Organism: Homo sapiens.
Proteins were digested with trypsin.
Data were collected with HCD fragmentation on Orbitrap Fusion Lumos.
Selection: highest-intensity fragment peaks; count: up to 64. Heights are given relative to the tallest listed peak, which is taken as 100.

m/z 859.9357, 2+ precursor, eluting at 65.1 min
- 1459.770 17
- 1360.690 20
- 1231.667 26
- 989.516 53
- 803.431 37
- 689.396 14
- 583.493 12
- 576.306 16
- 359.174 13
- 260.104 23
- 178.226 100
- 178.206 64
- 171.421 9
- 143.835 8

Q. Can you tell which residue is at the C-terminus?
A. Arginine (R)

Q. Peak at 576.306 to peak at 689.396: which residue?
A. The gap amounts to 113.090; the matching residue is leucine or isoleucine (L/I) at residue mass 113.084.

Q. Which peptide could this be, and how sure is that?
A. VC[+57.0215]VEK[+114.0429]WNLLNSSR, 0.99

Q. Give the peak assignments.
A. 260.104 (b_2+) | 359.174 (b_3+) | 576.306 (y_5+) | 689.396 (y_6+) | 803.431 (y_7+) | 989.516 (y_8+) | 1231.667 (y_9+) | 1360.690 (y_10+) | 1459.770 (y_11+)

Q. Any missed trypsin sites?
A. There are none.

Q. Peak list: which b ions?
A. b2 and b3.